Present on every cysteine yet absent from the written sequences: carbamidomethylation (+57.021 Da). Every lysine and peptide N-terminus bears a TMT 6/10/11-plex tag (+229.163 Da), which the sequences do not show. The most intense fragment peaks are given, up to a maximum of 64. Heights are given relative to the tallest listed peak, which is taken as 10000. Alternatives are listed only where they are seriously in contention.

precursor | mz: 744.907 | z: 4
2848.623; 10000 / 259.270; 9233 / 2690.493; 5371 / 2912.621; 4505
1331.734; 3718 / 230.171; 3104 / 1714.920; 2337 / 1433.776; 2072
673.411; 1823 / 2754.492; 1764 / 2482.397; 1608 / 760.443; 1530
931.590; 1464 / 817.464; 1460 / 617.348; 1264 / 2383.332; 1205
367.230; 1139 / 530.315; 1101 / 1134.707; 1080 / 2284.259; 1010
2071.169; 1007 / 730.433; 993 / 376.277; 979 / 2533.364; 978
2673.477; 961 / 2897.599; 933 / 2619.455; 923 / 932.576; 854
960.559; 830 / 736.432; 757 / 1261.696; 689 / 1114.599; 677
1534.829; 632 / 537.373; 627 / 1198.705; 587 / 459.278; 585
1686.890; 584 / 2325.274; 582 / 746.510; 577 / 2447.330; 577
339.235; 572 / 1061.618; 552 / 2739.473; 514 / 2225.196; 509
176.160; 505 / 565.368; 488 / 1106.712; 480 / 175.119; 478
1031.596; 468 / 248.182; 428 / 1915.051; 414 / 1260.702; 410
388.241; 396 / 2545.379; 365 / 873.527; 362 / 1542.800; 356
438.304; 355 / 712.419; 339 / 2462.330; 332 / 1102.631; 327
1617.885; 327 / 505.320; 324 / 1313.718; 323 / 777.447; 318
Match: HVVM[Oxidation]EKPM[Oxidation]TATAEEGETLKR - highly likely
Formula: C119[13C]12H221N30[15N]3O40S2
Explained intensity: 21%
Bond coverage: 10 of 19
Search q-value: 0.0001
From protein: scyllo-inositol 2-dehydrogenase (NADP(+)) IolW (iolW, O32223)
Position in protein: 99-118
Taxon: Bacillus subtilis
Fragment ions: 230.171 = tag ion | 1714.920 = y14-CH4SO+ | 1433.776 = y11+ | 367.230 = b1+ | 1134.707 = b6-CH4SO+ | 932.576 = y6+ | 1261.696 = y9+ | 1534.829 = y12+ | 537.373 = a3+ | 1198.705 = b6+ | 746.510 = y4+ | 2447.330 = y18-CH4SO+ | 339.235 = a1+ | 1061.618 = y7+ | 565.368 = b3+ | 175.119 = y1+ | 438.304 = a2+ | 777.447 = b5-CH4SO+
Looks chimeric with: GTAASISPAEK, charge 2, m/z 745.44; its peaks: 376.277 = y1+ | 388.241 = b2+ | 459.278 = b3+ | 505.320 = y2+ | 530.315 = b4+ | 617.348 = b5+ | 673.411 = y4+ | 730.433 = b6+ | 760.443 = y5+ | 817.464 = b7+ | 873.527 = y6+ | 960.559 = y7+ | 1031.596 = y8+ | 1102.631 = y9+ | 1114.599 = b10+

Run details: Taxon: Bacillus subtilis PY79. Experimental condition: strain: PY79; material: mature spores; extract: high pH reversed-phase peptide fraction; fraction: 4. Proteolytic enzyme: trypsin. Recorded on Orbitrap Fusion.